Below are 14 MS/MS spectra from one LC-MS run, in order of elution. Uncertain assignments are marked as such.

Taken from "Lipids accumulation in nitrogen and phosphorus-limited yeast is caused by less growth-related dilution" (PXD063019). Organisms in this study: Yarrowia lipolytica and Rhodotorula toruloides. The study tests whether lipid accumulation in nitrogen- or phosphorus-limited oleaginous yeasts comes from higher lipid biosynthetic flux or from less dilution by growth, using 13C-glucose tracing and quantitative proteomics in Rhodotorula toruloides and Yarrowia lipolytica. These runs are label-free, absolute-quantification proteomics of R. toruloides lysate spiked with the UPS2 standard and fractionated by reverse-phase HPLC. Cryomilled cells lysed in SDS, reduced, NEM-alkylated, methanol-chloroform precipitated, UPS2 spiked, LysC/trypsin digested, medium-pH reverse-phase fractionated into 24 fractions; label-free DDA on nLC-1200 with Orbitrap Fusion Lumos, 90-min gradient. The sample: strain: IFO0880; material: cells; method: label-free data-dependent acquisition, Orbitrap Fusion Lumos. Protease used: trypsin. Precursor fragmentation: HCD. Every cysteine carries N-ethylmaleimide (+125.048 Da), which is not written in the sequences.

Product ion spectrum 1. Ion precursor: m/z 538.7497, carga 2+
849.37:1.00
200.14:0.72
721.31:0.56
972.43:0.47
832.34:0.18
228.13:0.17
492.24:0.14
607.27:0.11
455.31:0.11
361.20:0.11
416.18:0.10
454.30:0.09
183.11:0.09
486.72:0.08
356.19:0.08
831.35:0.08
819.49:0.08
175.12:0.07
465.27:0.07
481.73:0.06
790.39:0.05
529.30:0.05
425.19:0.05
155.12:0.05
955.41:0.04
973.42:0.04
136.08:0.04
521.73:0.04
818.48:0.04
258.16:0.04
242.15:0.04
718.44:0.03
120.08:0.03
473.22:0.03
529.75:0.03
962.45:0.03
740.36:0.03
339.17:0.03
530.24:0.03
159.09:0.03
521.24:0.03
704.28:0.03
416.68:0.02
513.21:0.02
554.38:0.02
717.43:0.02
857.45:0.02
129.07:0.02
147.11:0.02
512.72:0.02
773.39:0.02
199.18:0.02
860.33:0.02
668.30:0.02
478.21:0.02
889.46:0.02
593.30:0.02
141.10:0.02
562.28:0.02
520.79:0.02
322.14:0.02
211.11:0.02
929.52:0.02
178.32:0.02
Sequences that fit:
1) NLQNDMWR - 0.99
Mass error: -1.9 ppm
Bond coverage: 7 of 7
Measured neutral mass: 1075.485 Da
Residues whose order the peaks leave open: none
Labelled peaks:
ion	m/z
imm W	159.09
y1+	175.12
a2+	200.14
b2-NH3+	211.11
b2+	228.13
internal LQ	242.15
b3-NH3+	339.17
b3+	356.19
y2+	361.20
y6-H2O++	416.18
y6-NH3++	416.68
y6++	425.19
y7-NH3++	473.22
y7++	481.73
y3+	492.24
p-NH3++	530.24
y4+	607.27
y5-NH3+	704.28
y5+	721.31
y6-H2O+	831.35
y6-NH3+	832.34
y6+	849.37
y7+	962.45

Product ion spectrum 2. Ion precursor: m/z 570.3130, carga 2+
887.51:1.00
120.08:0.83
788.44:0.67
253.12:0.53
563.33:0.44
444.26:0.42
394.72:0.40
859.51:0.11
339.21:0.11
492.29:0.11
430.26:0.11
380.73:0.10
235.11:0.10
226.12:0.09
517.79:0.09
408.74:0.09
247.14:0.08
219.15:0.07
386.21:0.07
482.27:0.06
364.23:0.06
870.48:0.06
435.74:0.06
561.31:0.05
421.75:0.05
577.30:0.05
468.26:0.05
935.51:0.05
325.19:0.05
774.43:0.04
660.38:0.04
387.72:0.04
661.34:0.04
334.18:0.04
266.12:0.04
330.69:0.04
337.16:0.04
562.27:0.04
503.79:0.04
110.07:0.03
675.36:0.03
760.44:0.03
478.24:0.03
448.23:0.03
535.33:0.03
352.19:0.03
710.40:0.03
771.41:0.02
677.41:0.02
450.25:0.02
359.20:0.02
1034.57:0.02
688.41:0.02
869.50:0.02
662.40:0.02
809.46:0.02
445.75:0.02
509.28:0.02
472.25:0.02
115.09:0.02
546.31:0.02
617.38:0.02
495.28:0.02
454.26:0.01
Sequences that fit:
1) LLHQAPQVFS - 0.99
Mass error: -1.8 ppm
Bond coverage: 7 of 9
Measured neutral mass: 1138.611 Da
Residues whose order the peaks leave open: L1-H3
Labelled peaks:
ion	m/z
imm H	110.07
imm F	120.08
internal VF-CO	219.15
internal PQ	226.12
y2-H2O+	235.11
internal VF	247.14
y2+	253.12
internal HQ	266.12
internal PQV	325.19
b6++	330.69
y3-H2O+	334.18
internal HQA	337.16
y3+	352.19
b3+	364.23
b7-NH3++	386.21
b7++	394.72
b8-NH3++	435.74
b8++	444.26
y8-H2O++	448.23
internal LHQA	450.25
internal PQVF	472.25
b4+	492.29
b9-NH3++	509.28
b9++	517.79
a5+	535.33
p-H2O++	561.31
b5+	563.33
y5+	577.30
b6+	660.38
a7+	760.44
b7-NH3+	771.41
b7+	788.44
a8+	859.51
b8-H2O+	869.50
b8-NH3+	870.48
b8+	887.51
b9+	1034.57

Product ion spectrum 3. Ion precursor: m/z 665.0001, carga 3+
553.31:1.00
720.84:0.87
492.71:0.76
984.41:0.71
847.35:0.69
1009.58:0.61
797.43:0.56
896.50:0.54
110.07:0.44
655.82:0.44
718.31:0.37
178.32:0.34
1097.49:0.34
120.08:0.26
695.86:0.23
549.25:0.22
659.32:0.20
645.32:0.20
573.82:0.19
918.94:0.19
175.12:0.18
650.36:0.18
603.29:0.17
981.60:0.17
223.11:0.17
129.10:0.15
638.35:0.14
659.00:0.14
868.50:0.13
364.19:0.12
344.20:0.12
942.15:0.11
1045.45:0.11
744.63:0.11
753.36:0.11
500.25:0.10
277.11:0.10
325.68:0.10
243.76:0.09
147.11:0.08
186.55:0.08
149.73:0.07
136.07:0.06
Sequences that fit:
1) RPLADPFVLHEDEQGNR - 0.99
Mass error: -1.4 ppm
Bond coverage: 10 of 16
Measured neutral mass: 1991.978 Da
Residues whose order the peaks leave open: P2-D5, E13-N16
Labelled peaks:
ion	m/z
imm H	110.07
imm F	120.08
y1+	175.12
b6++	325.68
internal PFV	344.20
y8++	492.71
y9++	549.25
b5+	553.31
b10++	573.82
y5+	603.29
b11++	638.35
b6+	650.36
p-H2O+++	659.00
p-NH3+++	659.32
b12++	695.86
y6+	718.31
y12++	720.84
b7+	797.43
y7+	847.35
a8+	868.50
b8+	896.50
y16++	918.94
y8+	984.41
b9+	1009.58
y9+	1097.49

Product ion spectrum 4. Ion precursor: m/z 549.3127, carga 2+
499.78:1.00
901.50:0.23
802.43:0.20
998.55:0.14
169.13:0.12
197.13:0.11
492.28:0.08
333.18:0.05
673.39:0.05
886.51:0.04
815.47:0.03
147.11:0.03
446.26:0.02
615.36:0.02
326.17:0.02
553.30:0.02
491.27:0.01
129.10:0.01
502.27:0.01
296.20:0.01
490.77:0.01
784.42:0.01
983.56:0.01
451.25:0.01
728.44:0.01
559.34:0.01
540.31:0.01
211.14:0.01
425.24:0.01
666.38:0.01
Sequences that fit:
1) VPVENLIGEK - 0.99
Mass error: -1.8 ppm
Bond coverage: 8 of 9
Measured neutral mass: 1096.611 Da
Residues whose order the peaks leave open: G8-E9
Labelled peaks:
ion	m/z
y1-H2O+	129.10
y1+	147.11
a2+	169.13
b2+	197.13
b3+	296.20
internal PVE	326.17
y3+	333.18
b4+	425.24
y4+	446.26
y8++	451.25
y9-H2O++	490.77
y9-NH3++	491.27
y9++	499.78
p-H2O++	540.31
internal PVENL	553.30
y5+	559.34
internal PVENLI	666.38
y6+	673.39
y7-H2O+	784.42
y7+	802.43
y8+	901.50
y9+	998.55
Probably co-isolated: LPASLLQAQR, charge 2, m/z 548.83; its peaks: b2+ 211.14, y4+ 502.27, y5+ 615.36, y6+ 728.44, y7+ 815.47, y8+ 886.51, y9+ 983.56

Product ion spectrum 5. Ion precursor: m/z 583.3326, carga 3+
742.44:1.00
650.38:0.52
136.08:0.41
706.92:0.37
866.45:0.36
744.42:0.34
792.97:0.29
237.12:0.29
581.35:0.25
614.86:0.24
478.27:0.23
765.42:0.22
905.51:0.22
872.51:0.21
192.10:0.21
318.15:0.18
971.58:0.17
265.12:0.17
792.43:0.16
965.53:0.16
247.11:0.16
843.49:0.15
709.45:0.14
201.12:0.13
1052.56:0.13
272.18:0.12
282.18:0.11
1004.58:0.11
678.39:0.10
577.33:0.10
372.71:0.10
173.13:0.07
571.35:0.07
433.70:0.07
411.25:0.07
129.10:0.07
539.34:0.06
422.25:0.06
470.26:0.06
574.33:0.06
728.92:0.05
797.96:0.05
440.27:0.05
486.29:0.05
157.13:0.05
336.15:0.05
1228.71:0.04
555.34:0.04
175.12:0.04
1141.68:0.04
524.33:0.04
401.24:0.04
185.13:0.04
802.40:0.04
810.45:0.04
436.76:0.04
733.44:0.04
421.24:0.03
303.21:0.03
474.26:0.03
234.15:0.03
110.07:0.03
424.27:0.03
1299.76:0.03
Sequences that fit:
1) YTALASGIVYGIVHRK - 0.99
Mass error: -1.2 ppm
Bond coverage: 12 of 15
Measured neutral mass: 1746.976 Da
Residues whose order the peaks leave open: G7-I8, G11-I12, R15-K16
Labelled peaks:
ion	m/z
imm H	110.07
y1-H2O+	129.10
imm Y	136.08
internal AL-CO	157.13
internal AL	185.13
a2+	237.12
b2-H2O+	247.11
b2+	265.12
y2+	303.21
b3-H2O+	318.15
b3+	336.15
y7++	436.76
y3+	440.27
y8++	486.29
y4+	539.34
y10++	571.35
p-H2O+++	577.33
y11++	614.86
y12++	650.38
y13++	706.92
y6+	709.45
y14-H2O++	733.44
y14++	742.44
y15++	792.97
y7+	872.51
y8+	971.58
y10+	1141.68
y11+	1228.71
y12+	1299.76

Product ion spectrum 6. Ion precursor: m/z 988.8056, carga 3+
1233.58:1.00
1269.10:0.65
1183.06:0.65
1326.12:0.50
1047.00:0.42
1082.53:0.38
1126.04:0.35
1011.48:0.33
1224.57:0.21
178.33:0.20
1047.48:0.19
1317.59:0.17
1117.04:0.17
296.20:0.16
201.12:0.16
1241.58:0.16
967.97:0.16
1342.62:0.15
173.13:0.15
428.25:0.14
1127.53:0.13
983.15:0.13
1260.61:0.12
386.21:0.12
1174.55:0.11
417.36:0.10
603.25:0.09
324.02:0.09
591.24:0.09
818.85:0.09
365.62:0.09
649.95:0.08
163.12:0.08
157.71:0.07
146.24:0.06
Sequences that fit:
1) LSLNATNSAASLDLNHTNGPSSTSSYWR - 0.90
Mass error: -2.0 ppm
Bond coverage: 13 of 27
Measured neutral mass: 2963.395 Da
Residues whose order the peaks leave open: L1-S2, L12-H16, G19-R28
Labelled peaks:
ion	m/z
a2+	173.13
b2+	201.12
b3-H2O+	296.20
internal SLNA	386.21
b4+	428.25
y17++	967.97
p-NH3+++	983.15
y18++	1011.48
y19++	1047.00
y20++	1082.53
y21-H2O++	1117.04
y21++	1126.04
y10+	1127.53
y22-NH3++	1174.55
y22++	1183.06
y23-H2O++	1224.57
y23++	1233.58
y11+	1241.58
y24++	1269.10
y25-NH3++	1317.59
y25++	1326.12
y12+	1342.62

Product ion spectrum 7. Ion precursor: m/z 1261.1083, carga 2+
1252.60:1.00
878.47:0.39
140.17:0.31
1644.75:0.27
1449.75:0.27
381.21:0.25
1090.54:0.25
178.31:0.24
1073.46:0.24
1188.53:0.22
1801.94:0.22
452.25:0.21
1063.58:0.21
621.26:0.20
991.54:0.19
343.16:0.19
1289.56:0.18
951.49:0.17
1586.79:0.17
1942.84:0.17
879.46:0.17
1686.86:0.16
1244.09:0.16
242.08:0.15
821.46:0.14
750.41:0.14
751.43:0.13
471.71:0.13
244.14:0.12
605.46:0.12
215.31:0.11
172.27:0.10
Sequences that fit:
1) LNDMFVDTHNTGNALGAGLQAAYK - 0.90
Mass error: -1.9 ppm
Bond coverage: 10 of 23
Measured neutral mass: 2520.202 Da
Residues whose order the peaks leave open: L1-D3, M4-F5, V6-D7, T8-H9, N10-A14, G18-Q20, A22-K24
Labelled peaks:
ion	m/z
b3+	343.16
y3+	381.21
y4+	452.25
b5+	621.26
y7+	750.41
y8+	821.46
y9+	878.47
y10+	991.54
b9+	1073.46
p-NH3++	1252.60
y17+	1686.86

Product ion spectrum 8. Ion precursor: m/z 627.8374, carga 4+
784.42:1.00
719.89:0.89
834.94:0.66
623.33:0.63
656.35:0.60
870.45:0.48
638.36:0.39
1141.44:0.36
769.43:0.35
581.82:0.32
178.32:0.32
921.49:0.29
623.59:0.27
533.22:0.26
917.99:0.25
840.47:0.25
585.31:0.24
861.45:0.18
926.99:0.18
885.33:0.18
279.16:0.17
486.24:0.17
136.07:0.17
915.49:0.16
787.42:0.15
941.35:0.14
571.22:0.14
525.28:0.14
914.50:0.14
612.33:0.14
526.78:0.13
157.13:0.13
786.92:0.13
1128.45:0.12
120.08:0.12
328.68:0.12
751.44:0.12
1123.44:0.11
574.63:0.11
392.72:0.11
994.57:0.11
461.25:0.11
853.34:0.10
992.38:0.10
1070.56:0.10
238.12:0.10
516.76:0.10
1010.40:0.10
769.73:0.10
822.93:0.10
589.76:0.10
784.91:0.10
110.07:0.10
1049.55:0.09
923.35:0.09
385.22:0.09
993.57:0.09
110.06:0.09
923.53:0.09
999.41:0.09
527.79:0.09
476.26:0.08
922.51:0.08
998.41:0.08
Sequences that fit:
1) TRNNVALATEYLLQHPDVVGAAR - 0.99
Mass error: -1.6 ppm
Bond coverage: 11 of 22
Measured neutral mass: 2507.320 Da
Residues whose order the peaks leave open: T1-N4, T9-E10, P16-R23
Labelled peaks:
ion	m/z
imm H	110.07
imm Y	136.07
b6++	328.68
b7++	385.22
y8++	392.72
y9++	461.25
internal LQHP	476.26
b4+	486.24
y10-NH3++	516.76
y10++	525.28
b10-H2O++	526.78
y11++	581.82
b5+	585.31
p-H2O++++	623.33
p-NH3++++	623.59
y12++	638.36
b6+	656.35
y13++	719.89
b7+	769.43
y8+	784.42
y15++	834.94
b8+	840.47
y16-H2O++	861.45
y16++	870.45
y17-H2O++	917.99
y9+	921.49
y17++	926.99
y10+	1049.55
b10+	1070.56

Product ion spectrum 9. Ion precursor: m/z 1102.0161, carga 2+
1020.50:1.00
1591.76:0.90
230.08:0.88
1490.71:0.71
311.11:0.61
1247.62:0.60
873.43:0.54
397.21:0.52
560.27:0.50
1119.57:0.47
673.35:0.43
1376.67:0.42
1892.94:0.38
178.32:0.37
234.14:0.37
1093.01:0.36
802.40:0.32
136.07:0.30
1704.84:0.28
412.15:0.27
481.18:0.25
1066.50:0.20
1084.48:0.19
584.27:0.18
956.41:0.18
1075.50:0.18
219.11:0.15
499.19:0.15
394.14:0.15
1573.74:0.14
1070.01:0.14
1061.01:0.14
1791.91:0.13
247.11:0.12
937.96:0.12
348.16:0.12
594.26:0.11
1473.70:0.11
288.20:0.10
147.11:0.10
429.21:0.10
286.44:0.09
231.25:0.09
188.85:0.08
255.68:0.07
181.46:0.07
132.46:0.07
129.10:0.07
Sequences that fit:
1) YM[Oxidation]TSLTNEQVFAELYYSK - 0.99
Mass error: -0.7 ppm
Bond coverage: 16 of 17
Measured neutral mass: 2202.018 Da
Residues whose order the peaks leave open: Y1-M2
Labelled peaks:
ion	m/z
y1-H2O+	129.10
imm Y	136.07
y1+	147.11
internal FA	219.11
y2+	234.14
b2-CH4SO+	247.11
b2+	311.11
b3-H2O+	394.14
y3+	397.21
b3+	412.15
b4-H2O+	481.18
b4+	499.19
y4+	560.27
b5-H2O+	594.26
y5+	673.35
y6+	802.40
y7+	873.43
y16-H2O++	937.96
b8+	956.41
y8+	1020.50
p-H2O++	1093.01
y9+	1119.57
y10+	1247.62
y11+	1376.67
y12-NH3+	1473.70
y12+	1490.71
y13-H2O+	1573.74
y13+	1591.76
y14+	1704.84
y16+	1892.94

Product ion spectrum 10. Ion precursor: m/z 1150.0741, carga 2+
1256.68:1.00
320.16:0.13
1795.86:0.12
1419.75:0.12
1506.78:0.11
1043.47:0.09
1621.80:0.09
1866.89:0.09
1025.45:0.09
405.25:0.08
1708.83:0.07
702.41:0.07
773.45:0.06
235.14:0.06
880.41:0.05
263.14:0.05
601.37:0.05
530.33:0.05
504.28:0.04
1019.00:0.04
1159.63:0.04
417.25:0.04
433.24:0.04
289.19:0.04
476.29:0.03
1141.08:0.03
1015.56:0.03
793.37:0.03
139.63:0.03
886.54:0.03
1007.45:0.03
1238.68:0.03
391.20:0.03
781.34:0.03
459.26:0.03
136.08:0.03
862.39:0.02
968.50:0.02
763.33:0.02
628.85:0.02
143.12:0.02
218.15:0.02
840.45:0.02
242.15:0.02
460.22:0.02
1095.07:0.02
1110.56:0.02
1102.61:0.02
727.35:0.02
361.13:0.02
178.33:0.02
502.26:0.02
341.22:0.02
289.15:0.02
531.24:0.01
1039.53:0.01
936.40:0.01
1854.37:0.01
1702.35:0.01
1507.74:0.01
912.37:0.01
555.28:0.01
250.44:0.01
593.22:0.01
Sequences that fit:
1) YVGIASSDSYPGSELATALQAAK - 0.99
Mass error: -1.9 ppm
Bond coverage: 20 of 22
Measured neutral mass: 2298.134 Da
Residues whose order the peaks leave open: Y1-V2, A22-K23
Labelled peaks:
ion	m/z
imm Y	136.08
y2+	218.15
a2+	235.14
internal LQ	242.15
b2+	263.14
y3+	289.19
b3+	320.16
internal VGIA	341.22
internal ASSD	361.13
a4+	405.25
y4+	417.25
b4+	433.24
a5+	476.29
b5+	504.28
y5+	530.33
internal PGSELA	555.28
y6+	601.37
y13++	628.85
y7+	702.41
y8+	773.45
b8+	793.37
b9-H2O+	862.39
b9+	880.41
y9+	886.54
y10+	1015.56
y21++	1019.00
b10-H2O+	1025.45
b10+	1043.47
y11+	1102.61
p-H2O++	1141.08
y12+	1159.63
y13-H2O+	1238.68
y13+	1256.68
y14+	1419.75
y15+	1506.78
y16+	1621.80
y17+	1708.83
y18+	1795.86
y19+	1866.89

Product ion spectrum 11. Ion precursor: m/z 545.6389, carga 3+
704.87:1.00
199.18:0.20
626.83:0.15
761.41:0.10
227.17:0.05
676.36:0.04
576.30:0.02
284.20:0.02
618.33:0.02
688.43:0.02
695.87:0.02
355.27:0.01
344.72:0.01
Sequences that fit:
1) LIGVTSFNDLLMRR - 0.90
Mass error: -1.5 ppm
Bond coverage: 6 of 13
Measured neutral mass: 1633.895 Da
Residues whose order the peaks leave open: S6-D9, L10-R14
Labelled peaks:
ion	m/z
a2+	199.18
b2+	227.17
b3+	284.20
y5++	344.72
y9++	576.30
y10++	626.83
y11++	676.36
y5+	688.43
y12-H2O++	695.87
y12++	704.87
y13++	761.41

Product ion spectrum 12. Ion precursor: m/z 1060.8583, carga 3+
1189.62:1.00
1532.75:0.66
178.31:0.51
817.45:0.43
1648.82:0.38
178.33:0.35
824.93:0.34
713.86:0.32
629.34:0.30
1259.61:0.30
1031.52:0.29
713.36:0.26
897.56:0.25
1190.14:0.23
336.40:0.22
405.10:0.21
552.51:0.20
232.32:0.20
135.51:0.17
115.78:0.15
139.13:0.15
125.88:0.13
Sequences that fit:
1) RFPLDSVTDLDTTAPSSSTPSSTPSFPLTR - 0.60
2) another sequence or form - 0.40
Measured neutral mass: 3179.553 Da
Labelled peaks:
ion	m/z
b5+	629.34
y7+	817.45
y16++	824.93
b9+	1031.52
y11+	1189.62
b11+	1259.61
b14+	1532.75
y16+	1648.82

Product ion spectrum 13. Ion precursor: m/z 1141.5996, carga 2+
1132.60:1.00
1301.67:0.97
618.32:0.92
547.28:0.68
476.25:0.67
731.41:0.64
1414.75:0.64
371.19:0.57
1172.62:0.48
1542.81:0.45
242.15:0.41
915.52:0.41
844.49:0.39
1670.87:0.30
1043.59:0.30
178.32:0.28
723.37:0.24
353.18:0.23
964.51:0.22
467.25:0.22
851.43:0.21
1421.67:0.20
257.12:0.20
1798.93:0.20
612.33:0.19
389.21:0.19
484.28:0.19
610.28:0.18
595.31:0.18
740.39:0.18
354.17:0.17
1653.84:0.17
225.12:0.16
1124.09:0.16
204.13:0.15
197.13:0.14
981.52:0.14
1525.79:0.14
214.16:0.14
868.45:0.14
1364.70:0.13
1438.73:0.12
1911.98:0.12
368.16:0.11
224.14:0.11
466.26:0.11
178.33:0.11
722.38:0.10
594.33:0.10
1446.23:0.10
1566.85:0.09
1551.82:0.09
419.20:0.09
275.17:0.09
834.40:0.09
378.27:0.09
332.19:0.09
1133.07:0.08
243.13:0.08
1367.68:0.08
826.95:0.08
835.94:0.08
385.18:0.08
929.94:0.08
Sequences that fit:
1) QLELQQQLEEQALLAASGGAGK - 0.99
Mass error: -3.0 ppm
Bond coverage: 19 of 21
Measured neutral mass: 2281.185 Da
Residues whose order the peaks leave open: Q1-L2, G21-K22
Labelled peaks:
ion	m/z
y2+	204.13
a2+	214.16
b2-H2O+	224.14
b2-NH3+	225.12
b2+	242.15
internal LE	243.13
internal QQ	257.12
y3+	275.17
y4+	332.19
b3-H2O+	353.18
b3-NH3+	354.17
b3+	371.19
internal QQQ	385.18
y5+	389.21
b4-H2O+	466.26
b4-NH3+	467.25
y6+	476.25
b4+	484.28
y7+	547.28
b5-H2O+	594.33
b5-NH3+	595.31
b5+	612.33
y8+	618.32
b6-H2O+	722.38
b6-NH3+	723.37
y9+	731.41
b6+	740.39
y17++	835.94
y10+	844.49
b7-NH3+	851.43
b7+	868.45
y11+	915.52
b8-NH3+	964.51
b8+	981.52
y12+	1043.59
p-H2O++	1132.60
y13+	1172.62
y14+	1301.67
b11+	1367.68
y15+	1414.75
b12-NH3+	1421.67
b12+	1438.73
y16-NH3+	1525.79
y16+	1542.81
y17-NH3+	1653.84
y17+	1670.87
y18+	1798.93

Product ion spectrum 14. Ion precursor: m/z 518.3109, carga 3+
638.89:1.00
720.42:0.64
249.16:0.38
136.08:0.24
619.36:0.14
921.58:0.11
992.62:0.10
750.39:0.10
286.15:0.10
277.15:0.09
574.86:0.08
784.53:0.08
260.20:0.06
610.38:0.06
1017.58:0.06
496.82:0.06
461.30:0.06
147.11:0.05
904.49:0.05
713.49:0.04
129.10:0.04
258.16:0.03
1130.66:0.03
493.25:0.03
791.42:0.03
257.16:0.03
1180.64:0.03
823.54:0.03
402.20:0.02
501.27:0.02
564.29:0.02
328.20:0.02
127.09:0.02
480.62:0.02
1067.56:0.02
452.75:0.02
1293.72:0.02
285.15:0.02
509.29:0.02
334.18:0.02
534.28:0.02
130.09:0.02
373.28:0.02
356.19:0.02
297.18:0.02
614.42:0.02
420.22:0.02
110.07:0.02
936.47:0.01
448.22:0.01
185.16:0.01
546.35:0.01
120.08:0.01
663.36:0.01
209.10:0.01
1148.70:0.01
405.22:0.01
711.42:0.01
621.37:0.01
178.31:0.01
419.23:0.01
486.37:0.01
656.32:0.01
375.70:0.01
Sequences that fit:
1) IYGAGVAHAVQLLLK - 0.99
Mass error: -1.8 ppm
Bond coverage: 14 of 14
Measured neutral mass: 1551.911 Da
Residues whose order the peaks leave open: none
Labelled peaks:
ion	m/z
imm H	110.07
y1-H2O+	129.10
y1-NH3+	130.09
imm Y	136.08
y1+	147.11
internal AH	209.10
a2+	249.16
y2+	260.20
b2+	277.15
internal GAGV	285.15
b3+	334.18
y3+	373.28
b4+	405.22
y8++	461.30
y14+++	480.62
y4+	486.37
y9++	496.82
b11++	534.28
y10++	546.35
y11++	574.86
y12++	610.38
y5+	614.42
y13++	638.89
y6+	713.49
y14++	720.42
y7+	784.53
y8+	921.58
y9+	992.62
b11+	1067.56
y11+	1148.70
b12+	1180.64
b13+	1293.72